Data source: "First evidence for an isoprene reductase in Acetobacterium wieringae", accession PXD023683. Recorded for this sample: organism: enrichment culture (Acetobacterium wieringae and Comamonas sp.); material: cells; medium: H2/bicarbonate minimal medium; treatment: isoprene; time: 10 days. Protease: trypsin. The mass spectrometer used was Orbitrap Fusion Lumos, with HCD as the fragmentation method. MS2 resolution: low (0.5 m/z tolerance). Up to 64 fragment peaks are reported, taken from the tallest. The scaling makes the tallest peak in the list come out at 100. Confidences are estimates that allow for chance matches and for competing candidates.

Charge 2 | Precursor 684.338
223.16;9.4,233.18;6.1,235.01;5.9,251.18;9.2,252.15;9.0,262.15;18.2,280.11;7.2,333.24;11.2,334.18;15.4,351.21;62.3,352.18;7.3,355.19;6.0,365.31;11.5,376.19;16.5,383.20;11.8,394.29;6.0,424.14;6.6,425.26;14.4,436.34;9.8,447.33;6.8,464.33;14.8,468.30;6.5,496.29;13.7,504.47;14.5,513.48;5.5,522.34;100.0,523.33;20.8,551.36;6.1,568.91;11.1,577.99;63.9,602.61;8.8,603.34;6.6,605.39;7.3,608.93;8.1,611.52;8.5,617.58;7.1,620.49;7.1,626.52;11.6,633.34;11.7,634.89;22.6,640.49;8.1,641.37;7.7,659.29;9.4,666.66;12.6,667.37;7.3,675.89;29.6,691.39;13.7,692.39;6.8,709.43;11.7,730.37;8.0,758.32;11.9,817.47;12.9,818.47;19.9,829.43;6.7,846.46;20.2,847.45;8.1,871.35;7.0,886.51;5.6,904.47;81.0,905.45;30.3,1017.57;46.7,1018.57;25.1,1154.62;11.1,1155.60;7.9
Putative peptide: VNHLSSAHPYDK
Reliability: 0.99
Formula: C60H90N18O19; Theoretical neutral mass: 1366.6630 Da; Matched intensity: 68%; Bond coverage: 11 of 11; Precursor neutral mass: 1366.661 Da
Annotated peaks:
223.16;9.4 = unassigned,233.18;6.1 = unassigned,235.01;5.9 = unassigned,251.18;9.2 = unassigned,252.15;9.0 = unassigned,262.15;18.2 = y2,280.11;7.2 = unassigned,333.24;11.2 = b3-H2O,334.18;15.4 = b3-NH3,351.21;62.3 = b3,352.18;7.3 = b3+i,355.19;6.0 = b7^2,365.31;11.5 = unassigned,376.19;16.5 = unassigned,383.20;11.8 = unassigned,394.29;6.0 = unassigned,424.14;6.6 = unassigned,425.26;14.4 = y3,436.34;9.8 = a4,447.33;6.8 = b4-NH3,464.33;14.8 = b4,468.30;6.5 = unassigned,496.29;13.7 = unassigned,504.47;14.5 = unassigned,513.48;5.5 = unassigned,522.34;100.0 = y4,523.33;20.8 = unassigned,551.36;6.1 = b5,568.91;11.1 = unassigned,577.99;63.9 = y10^2,602.61;8.8 = unassigned,603.34;6.6 = unassigned,605.39;7.3 = unassigned,608.93;8.1 = unassigned,611.52;8.5 = b11^2,617.58;7.1 = unassigned,620.49;7.1 = b6-H2O,626.52;11.6 = unassigned,633.34;11.7 = unassigned,634.89;22.6 = y11^2,640.49;8.1 = unassigned,641.37;7.7 = unassigned,659.29;9.4 = y5,666.66;12.6 = unassigned,667.37;7.3 = unassigned,675.89;29.6 = unassigned,691.39;13.7 = b7-H2O,692.39;6.8 = unassigned,709.43;11.7 = b7,730.37;8.0 = y6,758.32;11.9 = unassigned,817.47;12.9 = y7,818.47;19.9 = a8,829.43;6.7 = b8-NH3,846.46;20.2 = b8,847.45;8.1 = b8+i,871.35;7.0 = unassigned,886.51;5.6 = y8-H2O,904.47;81.0 = y8,905.45;30.3 = y8+i,1017.57;46.7 = y9,1018.57;25.1 = y9+i,1154.62;11.1 = y10,1155.60;7.9 = y10+i